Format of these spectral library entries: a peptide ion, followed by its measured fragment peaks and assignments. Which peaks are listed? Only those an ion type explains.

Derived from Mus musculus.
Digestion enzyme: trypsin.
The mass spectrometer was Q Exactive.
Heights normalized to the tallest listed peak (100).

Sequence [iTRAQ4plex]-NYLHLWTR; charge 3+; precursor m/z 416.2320
110.071,100 "imm. H" | 136.076,12 "imm. Y" | 145.108,17 "whole tag" | 158.092,9 "y1-17" |
159.092,12 "imm. W" | 175.119,35 "y1" | 259.139,6 "y2-17" | 259.153,25 "b1" |
276.166,10 "y2" | 394.221,11 "a2" | 422.216,45 "b2" | 445.218,5 "y3-17" |
462.246,34 "y3" | 507.306,15 "a3" | 535.300,27 "b3" | 575.330,31 "y4" |
712.389,6 "y5"
Certainty: confident

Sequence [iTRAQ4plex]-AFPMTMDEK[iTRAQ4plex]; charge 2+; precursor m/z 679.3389
120.081,12 "imm. F" | 145.108,74 "whole tag" | 188.151,32 "a1" | 216.146,53 "b1" |
291.215,100 "y1" | 330.148,10 "int. PMT" | 335.220,10 "a2" | 363.215,18 "b2" |
402.247,28 "y2-18" | 420.257,73 "y2" | 535.286,20 "y3" | 576.216,9 "int. PMTMD" |
666.324,17 "y4" | 767.372,28 "y5" | 898.414,16 "y6" | 995.466,66 "y7" |
1142.526,9 "y8"
Certainty: confident

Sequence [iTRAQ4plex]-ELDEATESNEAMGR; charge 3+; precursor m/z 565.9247
102.055,21 "imm. E" | 145.108,37 "whole tag" | 158.092,17 "y1-17" | 175.119,59 "y1" |
215.114,13 "y2-17" | 232.140,25 "y2" | 246.157,10 "a1" | 274.152,21 "b1" |
346.155,10 "y3-17" | 363.182,36 "y3" | 387.236,20 "b2" | 434.218,58 "y4" |
502.264,100 "b3" | 545.250,11 "y5-18" | 563.261,29 "y5" | 603.312,11 "a4" |
631.306,88 "b4" | 660.278,11 "y6-17" | 677.304,28 "y6" | 702.343,48 "b5" |
747.309,17 "y7-17" | 764.336,57 "y7" | 785.381,39 "b6-18" | 875.367,10 "y8-18" |
876.357,12 "y8-17" | 893.378,21 "y8"
Certainty: confident

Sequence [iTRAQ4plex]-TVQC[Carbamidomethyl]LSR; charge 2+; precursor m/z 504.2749
101.071,7 "imm. Q" | 112.087,9 "imm. R-17" | 133.043,13 "imm. C(cam)" | 145.108,80 "whole tag" |
158.092,28 "y1-17" | 175.119,100 "y1" | 218.161,43 "a1" | 245.124,28 "y2-17" |
246.157,38 "b1" | 262.151,29 "y2" | 345.225,20 "b2" | 375.235,11 "y3" |
388.164,6 "int. VQC[Carbamidomethyl]" | 445.288,12 "a3" | 473.284,34 "b3" | 489.210,7 "int. QC[Carbamidomethyl]LS" |
495.271,12 "p-18^2+" | 495.766,10 "p-17^2+" | 518.240,13 "y4-17" | 535.266,28 "y4" |
633.314,24 "b4" | 645.315,11 "y5-18" | 646.300,17 "y5-17" | 663.325,44 "y5" |
762.394,89 "y6"
Certainty: confident